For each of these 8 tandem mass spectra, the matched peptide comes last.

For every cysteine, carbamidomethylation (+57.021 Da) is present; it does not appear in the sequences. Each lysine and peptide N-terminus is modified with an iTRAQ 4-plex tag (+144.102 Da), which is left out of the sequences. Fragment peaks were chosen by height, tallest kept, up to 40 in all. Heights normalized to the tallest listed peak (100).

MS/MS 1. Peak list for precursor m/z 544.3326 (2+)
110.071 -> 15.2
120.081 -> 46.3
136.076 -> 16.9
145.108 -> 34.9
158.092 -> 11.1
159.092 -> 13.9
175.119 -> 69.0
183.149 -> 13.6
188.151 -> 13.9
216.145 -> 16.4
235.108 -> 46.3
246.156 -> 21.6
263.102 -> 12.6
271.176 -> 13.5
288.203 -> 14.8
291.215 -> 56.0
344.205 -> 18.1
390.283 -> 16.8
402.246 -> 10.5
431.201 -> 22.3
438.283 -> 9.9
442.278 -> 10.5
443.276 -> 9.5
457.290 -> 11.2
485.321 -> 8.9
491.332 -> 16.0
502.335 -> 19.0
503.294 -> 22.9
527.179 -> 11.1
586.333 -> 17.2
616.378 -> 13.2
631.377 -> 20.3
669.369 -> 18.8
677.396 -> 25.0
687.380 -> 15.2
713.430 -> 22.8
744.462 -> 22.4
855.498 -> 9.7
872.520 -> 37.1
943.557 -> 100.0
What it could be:
* AQLETILR 0.99
Formula: C45[13C]3H86N13[15N]O14; Source protein: Epidermal growth factor receptor substrate 15-like 1 (Eps15l1, Q60902)
Annotation:
110.071 -> 15.2 [?]
120.081 -> 46.3 [?]
136.076 -> 16.9 [?]
145.108 -> 34.9 [whole tag]
158.092 -> 11.1 [y1-NH3]
159.092 -> 13.9 [?]
175.119 -> 69.0 [y1]
183.149 -> 13.6 [?]
188.151 -> 13.9 [a1]
216.145 -> 16.4 [b1]
235.108 -> 46.3 [?]
246.156 -> 21.6 [?]
263.102 -> 12.6 [?]
271.176 -> 13.5 [y2-NH3]
288.203 -> 14.8 [y2]
291.215 -> 56.0 [?]
344.205 -> 18.1 [b2]
390.283 -> 16.8 [?]
402.246 -> 10.5 [?]
431.201 -> 22.3 [?]
438.283 -> 9.9 [?]
442.278 -> 10.5 [?]
443.276 -> 9.5 [?]
457.290 -> 11.2 [b3]
485.321 -> 8.9 [?]
491.332 -> 16.0 [?]
502.335 -> 19.0 [y4]
503.294 -> 22.9 [?]
527.179 -> 11.1 [?]
586.333 -> 17.2 [b4]
616.378 -> 13.2 [?]
631.377 -> 20.3 [y5]
669.369 -> 18.8 [b5-H2O]
677.396 -> 25.0 [?]
687.380 -> 15.2 [b5]
713.430 -> 22.8 [?]
744.462 -> 22.4 [y6]
855.498 -> 9.7 [y7-NH3]
872.520 -> 37.1 [y7]
943.557 -> 100.0 [?]

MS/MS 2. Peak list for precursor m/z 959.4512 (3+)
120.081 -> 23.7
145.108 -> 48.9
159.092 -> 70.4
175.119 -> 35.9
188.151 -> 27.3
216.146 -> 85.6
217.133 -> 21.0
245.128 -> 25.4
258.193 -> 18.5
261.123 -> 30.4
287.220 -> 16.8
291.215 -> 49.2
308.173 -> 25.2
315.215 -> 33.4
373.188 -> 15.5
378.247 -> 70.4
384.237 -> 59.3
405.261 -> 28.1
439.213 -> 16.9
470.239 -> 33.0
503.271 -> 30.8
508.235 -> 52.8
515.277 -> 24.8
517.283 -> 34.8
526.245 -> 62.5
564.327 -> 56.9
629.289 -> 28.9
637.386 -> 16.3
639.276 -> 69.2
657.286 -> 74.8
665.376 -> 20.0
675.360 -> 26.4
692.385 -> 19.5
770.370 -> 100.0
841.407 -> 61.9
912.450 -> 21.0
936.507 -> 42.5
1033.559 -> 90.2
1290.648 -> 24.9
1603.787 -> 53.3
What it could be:
* YMSMLAASGPTWDQCPPFQWSK 0.99
Formula: C125[13C]6H190N30[15N]2O35S3; Source protein: Putative phospholipase B-like 2 (Plbd2, Q3TCN2)
Annotation:
120.081 -> 23.7 [immonium F]
145.108 -> 48.9 [whole tag]
159.092 -> 70.4 [immonium W]
175.119 -> 35.9 [?]
188.151 -> 27.3 [?]
216.146 -> 85.6 [?]
217.133 -> 21.0 [int PF-CO]
245.128 -> 25.4 [int PF]
258.193 -> 18.5 [?]
261.123 -> 30.4 [?]
287.220 -> 16.8 [?]
291.215 -> 49.2 [y1]
308.173 -> 25.2 [b1]
315.215 -> 33.4 [?]
373.188 -> 15.5 [int PFQ]
378.247 -> 70.4 [y2]
384.237 -> 59.3 [?]
405.261 -> 28.1 [?]
439.213 -> 16.9 [b2]
470.239 -> 33.0 [int PPFQ]
503.271 -> 30.8 [?]
508.235 -> 52.8 [b3-H2O]
515.277 -> 24.8 [?]
517.283 -> 34.8 [y7++]
526.245 -> 62.5 [b3]
564.327 -> 56.9 [y3]
629.289 -> 28.9 [a4]
637.386 -> 16.3 [?]
639.276 -> 69.2 [b4-H2O]
657.286 -> 74.8 [b4]
665.376 -> 20.0 [?]
675.360 -> 26.4 [y4-NH3]
692.385 -> 19.5 [y4]
770.370 -> 100.0 [b5]
841.407 -> 61.9 [b6]
912.450 -> 21.0 [b7]
936.507 -> 42.5 [y6]
1033.559 -> 90.2 [y7]
1290.648 -> 24.9 [?]
1603.787 -> 53.3 [?]

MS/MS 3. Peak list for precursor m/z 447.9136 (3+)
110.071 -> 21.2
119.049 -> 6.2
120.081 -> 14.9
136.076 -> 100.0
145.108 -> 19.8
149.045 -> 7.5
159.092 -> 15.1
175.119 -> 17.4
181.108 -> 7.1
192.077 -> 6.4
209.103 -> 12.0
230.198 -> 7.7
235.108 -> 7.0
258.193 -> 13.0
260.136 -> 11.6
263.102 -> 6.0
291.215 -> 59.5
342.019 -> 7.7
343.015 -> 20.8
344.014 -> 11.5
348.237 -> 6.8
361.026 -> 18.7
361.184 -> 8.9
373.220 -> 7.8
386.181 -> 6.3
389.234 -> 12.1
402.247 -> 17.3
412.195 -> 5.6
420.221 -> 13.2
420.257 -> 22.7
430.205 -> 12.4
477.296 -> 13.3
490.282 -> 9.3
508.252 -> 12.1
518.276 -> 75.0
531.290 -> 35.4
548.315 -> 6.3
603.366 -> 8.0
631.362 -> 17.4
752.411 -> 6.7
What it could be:
* LMEIYQEK 0.99
Formula: C55[13C]6H100N12[15N]2O17S; Source protein: Stalled ribosome sensor GCN1 (Gcn1, E9PVA8)
Annotation:
110.071 -> 21.2 [?]
119.049 -> 6.2 [?]
120.081 -> 14.9 [?]
136.076 -> 100.0 [immonium Y]
145.108 -> 19.8 [whole tag]
149.045 -> 7.5 [?]
159.092 -> 15.1 [?]
175.119 -> 17.4 [?]
181.108 -> 7.1 [?]
192.077 -> 6.4 [?]
209.103 -> 12.0 [?]
230.198 -> 7.7 [a1]
235.108 -> 7.0 [?]
258.193 -> 13.0 [b1]
260.136 -> 11.6 [?]
263.102 -> 6.0 [?]
291.215 -> 59.5 [y1]
342.019 -> 7.7 [?]
343.015 -> 20.8 [?]
344.014 -> 11.5 [?]
348.237 -> 6.8 [?]
361.026 -> 18.7 [?]
361.184 -> 8.9 [?]
373.220 -> 7.8 [?]
386.181 -> 6.3 [?]
389.234 -> 12.1 [b2]
402.247 -> 17.3 [y2-H2O]
412.195 -> 5.6 [?]
420.221 -> 13.2 [?]
420.257 -> 22.7 [y2]
430.205 -> 12.4 [?]
477.296 -> 13.3 [?]
490.282 -> 9.3 [a3]
508.252 -> 12.1 [?]
518.276 -> 75.0 [b3]
531.290 -> 35.4 [y3-NH3]
548.315 -> 6.3 [y3]
603.366 -> 8.0 [a4]
631.362 -> 17.4 [b4]
752.411 -> 6.7 [?]

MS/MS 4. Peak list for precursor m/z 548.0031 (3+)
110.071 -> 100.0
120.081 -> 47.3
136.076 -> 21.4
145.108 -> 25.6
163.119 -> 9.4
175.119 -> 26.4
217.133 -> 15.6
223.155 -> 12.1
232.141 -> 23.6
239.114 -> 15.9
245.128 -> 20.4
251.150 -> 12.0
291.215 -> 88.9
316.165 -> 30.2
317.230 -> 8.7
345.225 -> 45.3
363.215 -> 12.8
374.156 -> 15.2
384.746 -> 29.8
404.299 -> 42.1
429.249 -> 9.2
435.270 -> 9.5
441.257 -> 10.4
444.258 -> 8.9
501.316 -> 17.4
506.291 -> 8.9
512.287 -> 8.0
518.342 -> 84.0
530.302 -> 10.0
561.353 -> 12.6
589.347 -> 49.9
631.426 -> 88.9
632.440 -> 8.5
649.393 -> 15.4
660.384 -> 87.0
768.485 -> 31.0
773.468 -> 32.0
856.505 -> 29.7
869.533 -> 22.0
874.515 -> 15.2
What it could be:
* SLPFALTHLNLK 0.99
Formula: C72[13C]6H128N18[15N]2O18; Source protein: Protein scribble homolog (Scrib, Q80U72)
Annotation:
110.071 -> 100.0 [immonium H]
120.081 -> 47.3 [immonium F]
136.076 -> 21.4 [?]
145.108 -> 25.6 [whole tag]
163.119 -> 9.4 [?]
175.119 -> 26.4 [?]
217.133 -> 15.6 [int PF-CO]
223.155 -> 12.1 [int HL-CO]
232.141 -> 23.6 [b1]
239.114 -> 15.9 [int TH]
245.128 -> 20.4 [int PF]
251.150 -> 12.0 [int HL]
291.215 -> 88.9 [y1]
316.165 -> 30.2 [int PFA]
317.230 -> 8.7 [a2]
345.225 -> 45.3 [b2]
363.215 -> 12.8 [?]
374.156 -> 15.2 [?]
384.746 -> 29.8 [y5++]
404.299 -> 42.1 [y2]
429.249 -> 9.2 [int LPFA]
435.270 -> 9.5 [y6++]
441.257 -> 10.4 [?]
444.258 -> 8.9 [?]
501.316 -> 17.4 [y3-NH3]
506.291 -> 8.9 [b8++]
512.287 -> 8.0 [?]
518.342 -> 84.0 [y3]
530.302 -> 10.0 [?]
561.353 -> 12.6 [a4]
589.347 -> 49.9 [b4]
631.426 -> 88.9 [y4]
632.440 -> 8.5 [?]
649.393 -> 15.4 [y10++]
660.384 -> 87.0 [b5]
768.485 -> 31.0 [y5]
773.468 -> 32.0 [b6]
856.505 -> 29.7 [b7-H2O]
869.533 -> 22.0 [y6]
874.515 -> 15.2 [b7]

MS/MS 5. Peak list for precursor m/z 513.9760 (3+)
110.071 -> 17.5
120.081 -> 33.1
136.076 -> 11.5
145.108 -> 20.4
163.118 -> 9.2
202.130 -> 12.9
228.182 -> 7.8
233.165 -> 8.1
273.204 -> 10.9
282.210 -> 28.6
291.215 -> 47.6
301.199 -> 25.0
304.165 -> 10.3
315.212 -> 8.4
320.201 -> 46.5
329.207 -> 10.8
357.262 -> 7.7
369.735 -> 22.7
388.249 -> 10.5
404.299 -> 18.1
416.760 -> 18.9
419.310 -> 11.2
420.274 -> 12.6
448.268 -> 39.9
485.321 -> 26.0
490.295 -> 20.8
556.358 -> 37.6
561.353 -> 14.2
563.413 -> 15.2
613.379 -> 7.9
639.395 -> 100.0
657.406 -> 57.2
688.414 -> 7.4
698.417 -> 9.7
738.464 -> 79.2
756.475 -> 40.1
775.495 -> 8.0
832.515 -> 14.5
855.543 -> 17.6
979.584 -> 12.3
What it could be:
* GVFIFGPDKK 0.90
Formula: C66[13C]9H118N15[15N]3O16; Source protein: Peroxiredoxin-6 (Prdx6b, Q8BG37)
Annotation:
110.071 -> 17.5 [?]
120.081 -> 33.1 [immonium F]
136.076 -> 11.5 [?]
145.108 -> 20.4 [whole tag]
163.118 -> 9.2 [?]
202.130 -> 12.9 [b1]
228.182 -> 7.8 [?]
233.165 -> 8.1 [?]
273.204 -> 10.9 [a2]
282.210 -> 28.6 [y2++]
291.215 -> 47.6 [y1]
301.199 -> 25.0 [b2]
304.165 -> 10.3 [?]
315.212 -> 8.4 [?]
320.201 -> 46.5 [?]
329.207 -> 10.8 [?]
357.262 -> 7.7 [?]
369.735 -> 22.7 [?]
388.249 -> 10.5 [y4++]
404.299 -> 18.1 [?]
416.760 -> 18.9 [y5++]
419.310 -> 11.2 [?]
420.274 -> 12.6 [a3]
448.268 -> 39.9 [b3]
485.321 -> 26.0 [?]
490.295 -> 20.8 [y6++]
556.358 -> 37.6 [?]
561.353 -> 14.2 [b4]
563.413 -> 15.2 [y2]
613.379 -> 7.9 [?]
639.395 -> 100.0 [?]
657.406 -> 57.2 [?]
688.414 -> 7.4 [?]
698.417 -> 9.7 [?]
738.464 -> 79.2 [?]
756.475 -> 40.1 [?]
775.495 -> 8.0 [y4]
832.515 -> 14.5 [y5]
855.543 -> 17.6 [?]
979.584 -> 12.3 [y6]

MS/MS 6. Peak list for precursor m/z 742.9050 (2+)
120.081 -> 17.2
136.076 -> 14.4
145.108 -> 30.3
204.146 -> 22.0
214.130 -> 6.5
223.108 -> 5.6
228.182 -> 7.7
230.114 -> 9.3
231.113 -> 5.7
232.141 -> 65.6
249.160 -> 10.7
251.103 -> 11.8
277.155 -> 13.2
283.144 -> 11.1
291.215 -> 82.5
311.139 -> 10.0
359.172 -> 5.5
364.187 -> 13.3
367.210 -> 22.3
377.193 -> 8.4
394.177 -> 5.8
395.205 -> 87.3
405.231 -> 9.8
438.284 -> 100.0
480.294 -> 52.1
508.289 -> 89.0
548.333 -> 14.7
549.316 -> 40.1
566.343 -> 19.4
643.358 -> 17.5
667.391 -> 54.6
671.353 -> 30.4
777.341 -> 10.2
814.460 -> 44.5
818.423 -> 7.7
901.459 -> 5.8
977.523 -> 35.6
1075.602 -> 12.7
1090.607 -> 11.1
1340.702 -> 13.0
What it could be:
* SYLYFTQFK 0.99
Formula: C68[13C]6H105N13[15N]2O17; Source protein: Myeloid-derived growth factor (Mydgf, Q9CPT4)
Annotation:
120.081 -> 17.2 [immonium F]
136.076 -> 14.4 [immonium Y]
145.108 -> 30.3 [whole tag]
204.146 -> 22.0 [a1]
214.130 -> 6.5 [?]
223.108 -> 5.6 [?]
228.182 -> 7.7 [?]
230.114 -> 9.3 [int TQ]
231.113 -> 5.7 [?]
232.141 -> 65.6 [b1]
249.160 -> 10.7 [int YL-CO]
251.103 -> 11.8 [?]
277.155 -> 13.2 [int YL]
283.144 -> 11.1 [int YF-CO]
291.215 -> 82.5 [y1]
311.139 -> 10.0 [int YF]
359.172 -> 5.5 [?]
364.187 -> 13.3 [?]
367.210 -> 22.3 [a2]
377.193 -> 8.4 [b2-H2O]
394.177 -> 5.8 [?]
395.205 -> 87.3 [b2]
405.231 -> 9.8 [?]
438.284 -> 100.0 [y2]
480.294 -> 52.1 [a3]
508.289 -> 89.0 [b3]
548.333 -> 14.7 [y3-H2O]
549.316 -> 40.1 [y3-NH3]
566.343 -> 19.4 [y3]
643.358 -> 17.5 [a4]
667.391 -> 54.6 [y4]
671.353 -> 30.4 [b4]
777.341 -> 10.2 [?]
814.460 -> 44.5 [y5]
818.423 -> 7.7 [b5]
901.459 -> 5.8 [b6-H2O]
977.523 -> 35.6 [y6]
1075.602 -> 12.7 [?]
1090.607 -> 11.1 [y7]
1340.702 -> 13.0 [?]

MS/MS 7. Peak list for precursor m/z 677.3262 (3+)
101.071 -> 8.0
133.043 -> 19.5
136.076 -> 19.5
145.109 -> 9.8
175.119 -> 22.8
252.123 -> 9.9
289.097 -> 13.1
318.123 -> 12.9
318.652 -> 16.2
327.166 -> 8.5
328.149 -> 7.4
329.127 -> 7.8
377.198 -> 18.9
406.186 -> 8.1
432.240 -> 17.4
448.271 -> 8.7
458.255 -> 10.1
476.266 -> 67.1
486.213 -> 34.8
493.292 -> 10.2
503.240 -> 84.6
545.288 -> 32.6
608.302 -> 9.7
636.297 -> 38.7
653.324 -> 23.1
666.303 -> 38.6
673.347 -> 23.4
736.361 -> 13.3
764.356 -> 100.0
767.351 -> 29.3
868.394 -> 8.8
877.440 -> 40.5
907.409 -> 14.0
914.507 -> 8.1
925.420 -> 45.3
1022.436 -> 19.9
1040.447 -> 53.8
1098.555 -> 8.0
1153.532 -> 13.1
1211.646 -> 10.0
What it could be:
* MTVCQLIDGTTYPACR 0.99
Formula: C82[13C]3H140N23[15N]O27S3; Source protein: Probable inactive ribonuclease-like protein 12 (Rnase12, Q5GAM8)
Annotation:
101.071 -> 8.0 [immonium Q]
133.043 -> 19.5 [immonium C(cam)]
136.076 -> 19.5 [immonium Y]
145.109 -> 9.8 [whole tag]
175.119 -> 22.8 [y1]
252.123 -> 9.9 [y4++]
289.097 -> 13.1 [int CQ]
318.123 -> 12.9 [y2-NH3]
318.652 -> 16.2 [?]
327.166 -> 8.5 [?]
328.149 -> 7.4 [?]
329.127 -> 7.8 [int PAC]
377.198 -> 18.9 [b2]
406.186 -> 8.1 [y3]
432.240 -> 17.4 [?]
448.271 -> 8.7 [a3]
458.255 -> 10.1 [b3-H2O]
476.266 -> 67.1 [b3]
486.213 -> 34.8 [y4-NH3]
493.292 -> 10.2 [?]
503.240 -> 84.6 [y4]
545.288 -> 32.6 [?]
608.302 -> 9.7 [a4]
636.297 -> 38.7 [b4]
653.324 -> 23.1 [?]
666.303 -> 38.6 [y5]
673.347 -> 23.4 [?]
736.361 -> 13.3 [a5]
764.356 -> 100.0 [b5]
767.351 -> 29.3 [y6]
868.394 -> 8.8 [y7]
877.440 -> 40.5 [b6]
907.409 -> 14.0 [y8-H2O]
914.507 -> 8.1 [?]
925.420 -> 45.3 [y8]
1022.436 -> 19.9 [y9-H2O]
1040.447 -> 53.8 [y9]
1098.555 -> 8.0 [?]
1153.532 -> 13.1 [y10]
1211.646 -> 10.0 [?]

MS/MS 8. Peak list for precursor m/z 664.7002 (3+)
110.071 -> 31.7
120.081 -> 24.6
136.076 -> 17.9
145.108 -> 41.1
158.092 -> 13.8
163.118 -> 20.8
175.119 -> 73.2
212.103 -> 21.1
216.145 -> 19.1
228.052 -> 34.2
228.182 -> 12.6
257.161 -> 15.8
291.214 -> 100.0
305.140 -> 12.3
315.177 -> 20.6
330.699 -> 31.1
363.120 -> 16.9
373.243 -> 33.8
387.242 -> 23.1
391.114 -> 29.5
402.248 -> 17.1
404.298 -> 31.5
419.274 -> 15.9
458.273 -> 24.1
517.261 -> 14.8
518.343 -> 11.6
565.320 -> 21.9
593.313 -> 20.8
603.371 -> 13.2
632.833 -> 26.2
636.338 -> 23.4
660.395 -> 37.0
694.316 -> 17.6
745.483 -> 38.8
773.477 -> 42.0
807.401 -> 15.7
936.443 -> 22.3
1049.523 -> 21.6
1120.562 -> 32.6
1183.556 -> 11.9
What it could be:
* KGEGLPNFDNNNIK 0.90
Formula: C79[13C]9H142N23[15N]3O26; Source protein: DnaJ homolog subfamily B member 11 (Dnajb11, Q99KV1)
Annotation:
110.071 -> 31.7 [?]
120.081 -> 24.6 [immonium F]
136.076 -> 17.9 [?]
145.108 -> 41.1 [whole tag]
158.092 -> 13.8 [?]
163.118 -> 20.8 [?]
175.119 -> 73.2 [?]
212.103 -> 21.1 [?]
216.145 -> 19.1 [?]
228.052 -> 34.2 [?]
228.182 -> 12.6 [?]
257.161 -> 15.8 [?]
291.214 -> 100.0 [y1]
305.140 -> 12.3 [?]
315.177 -> 20.6 [?]
330.699 -> 31.1 [b4++]
363.120 -> 16.9 [?]
373.243 -> 33.8 [?]
387.242 -> 23.1 [b5++]
391.114 -> 29.5 [?]
402.248 -> 17.1 [?]
404.298 -> 31.5 [y2]
419.274 -> 15.9 [?]
458.273 -> 24.1 [?]
517.261 -> 14.8 [?]
518.343 -> 11.6 [y3]
565.320 -> 21.9 [?]
593.313 -> 20.8 [?]
603.371 -> 13.2 [b3]
632.833 -> 26.2 [?]
636.338 -> 23.4 [?]
660.395 -> 37.0 [b4]
694.316 -> 17.6 [?]
745.483 -> 38.8 [a5]
773.477 -> 42.0 [b5]
807.401 -> 15.7 [?]
936.443 -> 22.3 [?]
1049.523 -> 21.6 [?]
1120.562 -> 32.6 [?]
1183.556 -> 11.9 [?]

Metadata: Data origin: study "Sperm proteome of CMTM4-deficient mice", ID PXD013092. Material from Mus musculus was analysed. Recorded for this sample: material: sperm; itraq mix: Cmtm4 knockout and wild type. The proteins had been digested by trypsin. These spectra were measured on Q Exactive.